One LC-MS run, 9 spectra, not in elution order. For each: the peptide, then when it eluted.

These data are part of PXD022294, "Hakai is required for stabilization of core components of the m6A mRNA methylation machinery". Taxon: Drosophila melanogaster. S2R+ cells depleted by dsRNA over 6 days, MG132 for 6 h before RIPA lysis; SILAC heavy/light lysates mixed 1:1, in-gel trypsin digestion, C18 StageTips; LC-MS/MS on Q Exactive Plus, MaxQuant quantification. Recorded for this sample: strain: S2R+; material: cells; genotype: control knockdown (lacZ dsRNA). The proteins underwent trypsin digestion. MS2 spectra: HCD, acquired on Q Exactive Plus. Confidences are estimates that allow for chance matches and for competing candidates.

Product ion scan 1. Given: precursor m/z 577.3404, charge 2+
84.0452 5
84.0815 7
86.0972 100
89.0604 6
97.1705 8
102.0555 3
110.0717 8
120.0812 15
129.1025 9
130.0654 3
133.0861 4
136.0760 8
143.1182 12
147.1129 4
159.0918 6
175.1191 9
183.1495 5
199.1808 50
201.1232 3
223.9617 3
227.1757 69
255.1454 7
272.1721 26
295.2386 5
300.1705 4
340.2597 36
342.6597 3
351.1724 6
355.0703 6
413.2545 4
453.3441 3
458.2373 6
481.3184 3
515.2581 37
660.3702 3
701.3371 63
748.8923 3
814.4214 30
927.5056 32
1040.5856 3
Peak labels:
  175.1191 y1 +R
  272.1721 y2 +P
  458.2373 y4 +GE
  515.2581 y5 +G
  701.3371 y6 +W
  351.1724 y6(2+)
  814.4214 y7 +L
  927.5056 y8 +L
  1040.5856 y9 +L
  227.1757 b2 +LL
  340.2597 b3 +L
  453.3441 b4 +L
  255.1454 y2-NH3
  342.6597 y6-NH3(2+)
  199.1808 a2
  300.1705 internal LW
  413.2545 internal LLW
  84.0452 E-H2O immonium
  86.0972 L/I immonium
  102.0555 E immonium
  159.0918 W immonium
Best match: LLLLWGGEPR
How sure: 0.99
RT (min): 178.6

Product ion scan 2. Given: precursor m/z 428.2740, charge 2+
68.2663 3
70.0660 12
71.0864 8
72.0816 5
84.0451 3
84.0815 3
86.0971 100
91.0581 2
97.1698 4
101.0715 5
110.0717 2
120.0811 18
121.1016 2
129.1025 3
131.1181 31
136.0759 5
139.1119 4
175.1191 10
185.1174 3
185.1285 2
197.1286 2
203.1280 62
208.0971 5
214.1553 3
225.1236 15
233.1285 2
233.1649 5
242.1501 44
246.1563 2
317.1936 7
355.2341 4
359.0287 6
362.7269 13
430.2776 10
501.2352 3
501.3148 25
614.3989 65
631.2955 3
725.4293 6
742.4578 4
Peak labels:
  175.1191 y1 +R
  246.1563 y2 +A
  317.1936 y3 +A
  430.2776 y4 +L
  501.3148 y5 +A
  614.3989 y6 +L
  742.4578 y7 +Q
  242.1501 b2 +LQ
  355.2341 b3 +L
  725.4293 y7-NH3
  225.1236 b2-NH3
  214.1553 a2
  185.1285 internal LA
  84.0451 Q-NH3 immonium
  86.0971 L/I immonium
  101.0715 Q immonium
Best match: LQLALAAR
How sure: 0.99
RT (min): 105.9

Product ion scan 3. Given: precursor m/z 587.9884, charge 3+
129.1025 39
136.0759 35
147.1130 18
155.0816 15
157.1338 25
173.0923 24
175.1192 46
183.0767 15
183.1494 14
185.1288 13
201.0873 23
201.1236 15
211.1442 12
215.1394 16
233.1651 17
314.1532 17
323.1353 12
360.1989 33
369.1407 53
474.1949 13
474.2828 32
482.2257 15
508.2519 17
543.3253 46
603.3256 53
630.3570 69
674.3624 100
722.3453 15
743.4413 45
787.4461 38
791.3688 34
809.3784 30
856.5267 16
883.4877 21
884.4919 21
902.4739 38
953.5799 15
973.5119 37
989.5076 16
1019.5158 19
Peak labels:
  175.1192 y1 +R
  543.3253 y5
  630.3570 y6 +S
  743.4413 y7 +L
  856.5267 y8 +L
  953.5799 y9 +P
  508.2519 b5
  722.3453 b7 +VD
  809.3784 b8 +S
  1019.5158 b10 +PL
  791.3688 b8-H2O
Best match: HGAIEVDSPLLSPLSAR
How sure: 0.99
RT (min): 156.0

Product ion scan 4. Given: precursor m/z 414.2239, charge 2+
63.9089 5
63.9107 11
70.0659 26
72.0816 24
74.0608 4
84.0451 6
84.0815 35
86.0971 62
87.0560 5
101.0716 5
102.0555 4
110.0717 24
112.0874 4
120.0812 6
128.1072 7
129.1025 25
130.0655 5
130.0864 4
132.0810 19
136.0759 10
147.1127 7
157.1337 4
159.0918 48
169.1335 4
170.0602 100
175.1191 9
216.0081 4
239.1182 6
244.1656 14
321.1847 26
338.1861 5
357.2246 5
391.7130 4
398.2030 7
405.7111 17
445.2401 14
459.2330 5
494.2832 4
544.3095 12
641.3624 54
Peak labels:
  147.1127 y1 +K
  244.1656 y2 +P
  445.2401 y4 +SN
  544.3095 y5 +V
  641.3624 y6 +P
  321.1847 y6(2+)
  129.1025 y1-H2O
  130.0864 y1-NH3
  405.7111 p-NH3(2+)
  398.2030 internal PVSN
  70.0659 P immonium
  72.0816 V immonium
  84.0815 K-NH3 immonium
  87.0560 N immonium
  159.0918 W immonium
Best match: WPVSNPK
How sure: 0.99
RT (min): 65.3

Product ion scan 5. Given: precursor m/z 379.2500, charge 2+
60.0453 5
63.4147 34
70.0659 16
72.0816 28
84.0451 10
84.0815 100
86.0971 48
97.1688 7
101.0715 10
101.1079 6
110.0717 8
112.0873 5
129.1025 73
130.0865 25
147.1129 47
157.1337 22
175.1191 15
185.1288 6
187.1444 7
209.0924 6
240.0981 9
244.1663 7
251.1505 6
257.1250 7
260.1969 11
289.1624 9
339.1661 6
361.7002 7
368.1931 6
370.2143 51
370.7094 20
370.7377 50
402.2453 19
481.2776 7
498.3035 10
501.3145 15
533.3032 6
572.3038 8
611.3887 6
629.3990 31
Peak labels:
  147.1129 y1 +K
  260.1969 y2 +L
  629.3990 y6
  498.3035 b5
  611.3887 b6 +L
  129.1025 y1-H2O
  130.0865 y1-NH3
  368.1931 b4-NH3
  481.2776 b5-NH3
  101.1079 a1
  370.7377 p-NH3(2+)
  257.1250 internal GQA
  84.0451 Q-NH3 immonium
  84.0815 K-NH3 immonium
  86.0971 L/I immonium
  101.0715 Q immonium
Best match: KGQALLK
How sure: 0.95
RT (min): 20.7

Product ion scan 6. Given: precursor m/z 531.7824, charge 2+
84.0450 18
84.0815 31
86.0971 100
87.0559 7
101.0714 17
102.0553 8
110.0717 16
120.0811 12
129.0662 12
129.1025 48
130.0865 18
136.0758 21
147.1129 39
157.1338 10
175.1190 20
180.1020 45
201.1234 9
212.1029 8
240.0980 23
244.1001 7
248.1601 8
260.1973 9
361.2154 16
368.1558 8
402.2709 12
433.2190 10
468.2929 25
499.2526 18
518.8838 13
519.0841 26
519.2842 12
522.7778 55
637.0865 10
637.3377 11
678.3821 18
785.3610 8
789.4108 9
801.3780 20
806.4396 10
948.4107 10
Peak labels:
  147.1129 y1 +K
  260.1973 y2 +L
  402.2709 y4 +AA
  678.3821 y6 +FE
  806.4396 y7 +Q
  129.1025 y1-H2O
  130.0865 y1-NH3
  789.4108 y7-NH3
  240.0980 b2-NH3
  368.1558 b3-NH3
  785.3610 b7-H2O
  101.0714 a1
  522.7778 p-H2O(2+)
  84.0450 E-H2O immonium
  84.0815 K-NH3 immonium
  86.0971 L/I immonium
  102.0553 E immonium
  120.0811 F immonium
Best match: QQQFEAALK
How sure: 0.99
RT (min): 76.7

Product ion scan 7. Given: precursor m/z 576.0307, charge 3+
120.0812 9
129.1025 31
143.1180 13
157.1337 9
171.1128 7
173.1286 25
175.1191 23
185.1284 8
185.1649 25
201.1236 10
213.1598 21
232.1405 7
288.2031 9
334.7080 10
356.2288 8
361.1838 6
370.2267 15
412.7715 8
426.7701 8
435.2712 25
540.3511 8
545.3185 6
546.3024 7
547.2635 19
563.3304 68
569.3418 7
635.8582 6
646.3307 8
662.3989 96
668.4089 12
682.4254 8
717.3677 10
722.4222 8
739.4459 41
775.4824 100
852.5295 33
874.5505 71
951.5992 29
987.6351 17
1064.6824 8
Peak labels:
  175.1191 y1 +R
  288.2031 y2 +L
  435.2712 y3 +F
  563.3304 y4 +Q
  662.3989 y5 +V
  775.4824 y6 +L
  874.5505 y7 +V
  987.6351 y8 +L
  171.1128 b2 +GL
  540.3511 b5 +KLQ
  668.4089 b6 +Q
  334.7080 b6(2+)
  739.4459 b7 +A
  370.2267 b7(2+)
  852.5295 b8 +L
  426.7701 b8(2+)
  951.5992 b9 +V
  1064.6824 b10 +L
  545.3185 y4-H2O
  546.3024 y4-NH3
  722.4222 b7-NH3
  143.1180 a2
  157.1337 internal AL-CO
  185.1284 internal AL
  185.1649 internal LV-CO
  213.1598 internal LV
  120.0812 F immonium
Best match: GLKLQQALVLVQFLR
How sure: 0.99
RT (min): 213.0

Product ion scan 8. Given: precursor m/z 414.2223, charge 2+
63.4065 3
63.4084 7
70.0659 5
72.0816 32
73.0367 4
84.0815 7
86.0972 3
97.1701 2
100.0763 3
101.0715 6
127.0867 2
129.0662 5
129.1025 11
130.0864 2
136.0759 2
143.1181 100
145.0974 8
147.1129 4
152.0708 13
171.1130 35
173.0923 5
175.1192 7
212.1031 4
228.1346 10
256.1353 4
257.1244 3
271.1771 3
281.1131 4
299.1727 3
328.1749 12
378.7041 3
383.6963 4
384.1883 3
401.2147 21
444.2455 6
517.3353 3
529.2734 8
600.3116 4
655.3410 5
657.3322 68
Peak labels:
  175.1192 y1 +R
  401.2147 y3 +PE
  529.2734 y4 +Q
  600.3116 y5 +A
  657.3322 y6 +G
  378.7041 y7(2+) +V
  171.1130 b2 +AV
  228.1346 b3 +G
  299.1727 b4 +A
  384.1883 y3-NH3
  256.1353 y4-H2O(2+)
  143.1181 a2
  271.1771 a4
  129.0662 internal GA
  257.1244 internal GAQ
  70.0659 P immonium
  72.0816 V immonium
  101.0715 Q immonium
Best match: AVGAQPER
How sure: 0.99
RT (min): 16.8

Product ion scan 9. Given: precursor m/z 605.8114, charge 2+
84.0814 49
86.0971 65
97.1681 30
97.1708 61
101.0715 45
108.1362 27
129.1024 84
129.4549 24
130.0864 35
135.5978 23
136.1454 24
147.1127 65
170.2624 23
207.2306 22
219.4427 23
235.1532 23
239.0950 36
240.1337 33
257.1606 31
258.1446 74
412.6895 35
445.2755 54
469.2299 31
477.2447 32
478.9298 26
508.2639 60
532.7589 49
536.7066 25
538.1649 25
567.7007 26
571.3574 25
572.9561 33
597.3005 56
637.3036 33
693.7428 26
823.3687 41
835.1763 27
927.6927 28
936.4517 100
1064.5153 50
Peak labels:
  147.1127 y1 +K
  445.2755 y4 +GIQ
  508.2639 b4
  637.3036 b5 +E
  823.3687 b7 +EG
  936.4517 b8 +I
  1064.5153 b9 +Q
  532.7589 b9(2+)
  129.1024 y1-H2O
  130.0864 y1-NH3
  257.1606 y2-H2O
  258.1446 y2-NH3
  597.3005 p-NH3(2+)
  84.0814 K-NH3 immonium
  86.0971 L/I immonium
  101.0715 Q immonium
Best match: RVHDEEGIQK
How sure: 0.99
RT (min): 14.0